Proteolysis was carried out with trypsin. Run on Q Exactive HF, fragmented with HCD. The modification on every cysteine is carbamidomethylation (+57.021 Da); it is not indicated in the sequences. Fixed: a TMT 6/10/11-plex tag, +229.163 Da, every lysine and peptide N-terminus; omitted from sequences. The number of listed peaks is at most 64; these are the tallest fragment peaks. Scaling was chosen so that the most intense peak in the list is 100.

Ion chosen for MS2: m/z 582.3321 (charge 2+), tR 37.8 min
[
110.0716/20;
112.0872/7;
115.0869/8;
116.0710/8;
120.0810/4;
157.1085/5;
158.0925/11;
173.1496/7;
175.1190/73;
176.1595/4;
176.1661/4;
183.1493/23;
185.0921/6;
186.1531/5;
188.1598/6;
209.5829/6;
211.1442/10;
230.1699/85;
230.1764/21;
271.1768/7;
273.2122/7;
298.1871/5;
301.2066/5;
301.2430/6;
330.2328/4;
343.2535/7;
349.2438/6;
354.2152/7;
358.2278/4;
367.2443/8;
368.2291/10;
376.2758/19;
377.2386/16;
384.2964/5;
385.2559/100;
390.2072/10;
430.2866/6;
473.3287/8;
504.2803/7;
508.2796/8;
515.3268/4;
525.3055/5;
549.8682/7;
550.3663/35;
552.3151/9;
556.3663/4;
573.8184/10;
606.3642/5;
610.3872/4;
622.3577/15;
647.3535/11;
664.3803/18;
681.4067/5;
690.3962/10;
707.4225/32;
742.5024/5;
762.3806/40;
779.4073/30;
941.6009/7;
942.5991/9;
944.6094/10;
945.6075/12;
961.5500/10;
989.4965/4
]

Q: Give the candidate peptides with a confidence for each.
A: FMRDPIR (prob. 90%)

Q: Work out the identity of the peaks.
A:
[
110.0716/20 unassigned;
112.0872/7 immonium R-NH3;
115.0869/8 unassigned;
116.0710/8 unassigned;
120.0810/4 immonium F;
157.1085/5 y1-H2O+;
158.0925/11 y1-NH3+;
173.1496/7 unassigned;
175.1190/73 y1+;
176.1595/4 unassigned;
176.1661/4 unassigned;
183.1493/23 int PI-CO;
185.0921/6 unassigned;
186.1531/5 unassigned;
188.1598/6 unassigned;
209.5829/6 unassigned;
211.1442/10 int PI;
230.1699/85 whole tag;
230.1764/21 unassigned;
271.1768/7 y2-NH3+;
273.2122/7 unassigned;
298.1871/5 unassigned;
301.2066/5 unassigned;
301.2430/6 unassigned;
330.2328/4 unassigned;
343.2535/7 unassigned;
349.2438/6 a1+;
354.2152/7 unassigned;
358.2278/4 unassigned;
367.2443/8 y3-H2O+;
368.2291/10 y3-NH3+;
376.2758/19 unassigned;
377.2386/16 b1+;
384.2964/5 unassigned;
385.2559/100 y3+;
390.2072/10 b4++;
430.2866/6 unassigned;
473.3287/8 unassigned;
504.2803/7 unassigned;
508.2796/8 b2+;
515.3268/4 unassigned;
525.3055/5 unassigned;
549.8682/7 unassigned;
550.3663/35 unassigned;
552.3151/9 unassigned;
556.3663/4 unassigned;
573.8184/10 parent-NH3++;
606.3642/5 unassigned;
610.3872/4 unassigned;
622.3577/15 unassigned;
647.3535/11 b3-NH3+;
664.3803/18 b3+;
681.4067/5 unassigned;
690.3962/10 unassigned;
707.4225/32 unassigned;
742.5024/5 unassigned;
762.3806/40 b4-NH3+;
779.4073/30 b4+;
941.6009/7 unassigned;
942.5991/9 unassigned;
944.6094/10 unassigned;
945.6075/12 unassigned;
961.5500/10 unassigned;
989.4965/4 unassigned
]

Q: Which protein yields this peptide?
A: Eukaryotic initiation factor 4A-I (EIF4A1, P60842), residues 227 to 233 (other genes whose proteins hold it: 1).